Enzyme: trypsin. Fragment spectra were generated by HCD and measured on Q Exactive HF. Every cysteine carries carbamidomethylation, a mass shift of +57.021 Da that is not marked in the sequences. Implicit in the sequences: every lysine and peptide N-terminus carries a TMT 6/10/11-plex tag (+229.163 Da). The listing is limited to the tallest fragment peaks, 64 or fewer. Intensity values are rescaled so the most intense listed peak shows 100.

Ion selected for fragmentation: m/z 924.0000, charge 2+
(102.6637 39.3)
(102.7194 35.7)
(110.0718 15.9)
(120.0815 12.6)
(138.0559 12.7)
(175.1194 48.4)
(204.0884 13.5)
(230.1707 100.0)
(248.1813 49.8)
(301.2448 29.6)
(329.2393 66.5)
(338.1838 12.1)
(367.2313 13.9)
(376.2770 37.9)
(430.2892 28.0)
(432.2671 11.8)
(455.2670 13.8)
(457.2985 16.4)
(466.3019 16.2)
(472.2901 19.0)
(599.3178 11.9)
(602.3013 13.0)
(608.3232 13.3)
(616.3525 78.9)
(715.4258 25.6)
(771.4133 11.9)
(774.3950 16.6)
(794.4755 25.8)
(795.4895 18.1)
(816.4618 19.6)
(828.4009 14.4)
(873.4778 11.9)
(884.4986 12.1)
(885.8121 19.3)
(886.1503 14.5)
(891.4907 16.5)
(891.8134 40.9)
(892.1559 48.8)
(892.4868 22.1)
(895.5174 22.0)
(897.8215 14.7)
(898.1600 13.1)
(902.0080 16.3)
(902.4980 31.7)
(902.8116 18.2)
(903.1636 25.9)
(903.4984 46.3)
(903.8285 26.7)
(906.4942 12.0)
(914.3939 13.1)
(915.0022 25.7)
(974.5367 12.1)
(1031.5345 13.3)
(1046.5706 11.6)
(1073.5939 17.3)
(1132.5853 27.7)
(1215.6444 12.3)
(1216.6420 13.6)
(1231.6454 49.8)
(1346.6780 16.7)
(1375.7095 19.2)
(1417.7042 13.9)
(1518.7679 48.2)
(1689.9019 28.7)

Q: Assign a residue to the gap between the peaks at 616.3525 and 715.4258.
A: Between the peaks lies a gap of 99.0733, matching valine (V), for which the residue mass is 99.0684.

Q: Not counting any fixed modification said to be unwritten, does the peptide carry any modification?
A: Negative.

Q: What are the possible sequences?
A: VTADVTSAVMGNPVTR
How sure: almost certain, 99%

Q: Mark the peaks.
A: y1 (175.1194); y4 (472.2901); y7 (774.3950); y8 (873.4778); y10 (1031.5345); y11 (1132.5853); y12 (1231.6454); y13 (1346.6780); y14 (1417.7042); y15 (1518.7679); b1 (329.2393); b2 (430.2892); b4 (616.3525); b5 (715.4258); b6 (816.4618); b7 (903.4984); b8 (974.5367); b9 (1073.5939); b12 (1375.7095); y4-NH3 (455.2670); a1 (301.2448); prec-H2O++ (915.0022); whole tag (230.1707)

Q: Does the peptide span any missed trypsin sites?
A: Count: 0.

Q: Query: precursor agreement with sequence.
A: A theoretical m/z of 923.9983 puts the error at +1.8 ppm.